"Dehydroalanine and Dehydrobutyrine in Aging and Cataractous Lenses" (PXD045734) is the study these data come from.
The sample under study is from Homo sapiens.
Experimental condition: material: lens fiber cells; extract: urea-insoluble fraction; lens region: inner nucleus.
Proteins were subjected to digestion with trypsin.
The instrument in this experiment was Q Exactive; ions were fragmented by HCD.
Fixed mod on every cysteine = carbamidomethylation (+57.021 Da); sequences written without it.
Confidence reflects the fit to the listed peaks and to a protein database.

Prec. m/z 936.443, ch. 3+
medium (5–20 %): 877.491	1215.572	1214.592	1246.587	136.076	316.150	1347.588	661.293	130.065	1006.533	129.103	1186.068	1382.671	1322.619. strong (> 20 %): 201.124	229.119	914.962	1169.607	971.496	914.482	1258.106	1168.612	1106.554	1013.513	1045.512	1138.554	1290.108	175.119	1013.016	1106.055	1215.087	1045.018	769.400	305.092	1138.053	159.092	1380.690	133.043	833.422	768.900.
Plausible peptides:
#1 VESGCWM(ox)LYERPNYQ(deam)GQQYLLR	70%
#2 VESGCWM(ox)LYERPN(deam)YQGQQYLLR	25%
Too few site-determining ions to place the modification firmly.
From protein: Gamma-crystallin C (CRYGC, P07315)
Species: Homo sapiens
Precursor neutral mass: 2806.307 Da
Explained peaks, taking the likeliest candidate:
133.043	Imm-C(cam)
136.076	Imm-Y
159.092	Imm-W
175.119	y1
201.124	a2
229.119	b2
305.092	int(SGC)
316.150	b3
768.900	y12(2+)
769.400	y12(2+) iso1
833.422	y13(2+)
877.491	y7
914.962	y14(2+)
971.496	y15(2+)
1006.533	y8
1013.016	y16-64(2+)
1013.513	y16-64(2+) iso1
1045.018	y16(2+)
1045.512	y16(2+) iso1
1106.055	y17-64(2+)
1106.554	y17-64(2+) iso1
1138.053	y17(2+)
1138.554	y17(2+) iso1
1169.607	y9
1246.587	y19(2+)
1290.108	y20(2+)
1380.690	y11